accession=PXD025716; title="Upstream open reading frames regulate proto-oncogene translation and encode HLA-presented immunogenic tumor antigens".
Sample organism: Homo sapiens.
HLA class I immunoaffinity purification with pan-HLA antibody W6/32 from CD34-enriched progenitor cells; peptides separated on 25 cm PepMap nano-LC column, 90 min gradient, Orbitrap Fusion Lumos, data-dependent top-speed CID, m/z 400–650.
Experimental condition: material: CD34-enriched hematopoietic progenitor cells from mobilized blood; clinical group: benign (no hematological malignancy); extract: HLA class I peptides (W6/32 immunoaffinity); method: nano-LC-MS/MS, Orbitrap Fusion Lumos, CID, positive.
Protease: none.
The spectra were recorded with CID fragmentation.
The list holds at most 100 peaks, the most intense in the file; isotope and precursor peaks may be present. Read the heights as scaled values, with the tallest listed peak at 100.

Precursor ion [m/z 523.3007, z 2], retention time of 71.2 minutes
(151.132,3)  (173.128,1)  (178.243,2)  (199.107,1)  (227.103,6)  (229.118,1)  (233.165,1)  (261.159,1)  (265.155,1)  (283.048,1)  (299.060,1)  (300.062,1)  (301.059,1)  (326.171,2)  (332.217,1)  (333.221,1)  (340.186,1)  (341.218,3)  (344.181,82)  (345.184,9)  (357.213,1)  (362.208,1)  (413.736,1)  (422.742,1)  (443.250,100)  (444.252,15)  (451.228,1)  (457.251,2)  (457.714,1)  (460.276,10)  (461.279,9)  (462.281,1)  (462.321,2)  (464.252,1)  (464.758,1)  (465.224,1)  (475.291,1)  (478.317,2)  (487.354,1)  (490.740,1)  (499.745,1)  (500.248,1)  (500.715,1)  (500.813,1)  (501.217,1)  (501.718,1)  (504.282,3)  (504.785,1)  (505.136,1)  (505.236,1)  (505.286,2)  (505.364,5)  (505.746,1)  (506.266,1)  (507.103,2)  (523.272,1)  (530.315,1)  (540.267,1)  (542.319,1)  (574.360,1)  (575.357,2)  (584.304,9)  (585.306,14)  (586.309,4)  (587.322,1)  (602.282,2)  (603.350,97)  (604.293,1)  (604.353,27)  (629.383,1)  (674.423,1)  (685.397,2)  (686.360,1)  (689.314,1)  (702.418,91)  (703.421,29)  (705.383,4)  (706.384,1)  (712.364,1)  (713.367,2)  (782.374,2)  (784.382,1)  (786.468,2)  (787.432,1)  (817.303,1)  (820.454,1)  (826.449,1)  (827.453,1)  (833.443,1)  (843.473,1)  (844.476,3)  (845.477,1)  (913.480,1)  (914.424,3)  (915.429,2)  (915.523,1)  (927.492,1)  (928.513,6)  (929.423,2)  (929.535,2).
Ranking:
#1 VLQYVVPEV	99%
Share of listed intensity explained: 78% | Bond coverage: 6 of 8 | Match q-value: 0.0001 | Precursor neutral mass: 1044.587 Da
Labelled peaks:
199.11,int. PE-CO
227.10,int. PE
229.12,y2-H2O+
326.17,y3-H2O+
341.22,b3+
344.18,y3+
345.18,y3+ M+1
362.21,int. YVV
443.25,y4+
444.25,y4+ M+1
504.28,b4+
542.32,y5+
575.36,a5+
603.35,b5+
604.35,b5+ M+1
674.42,a6+
685.40,b6-NH3+
702.42,b6+
703.42,b6+ M+1
705.38,y6+
706.38,y6+ M+1
833.44,y7+
928.51,b8+
Another precursor seems to contribute: GLQDGLQITV, 2+, precursor 522.29. Ions: y3+ 332.22, y4+ 460.28, b6+ 584.30, b7+ 712.36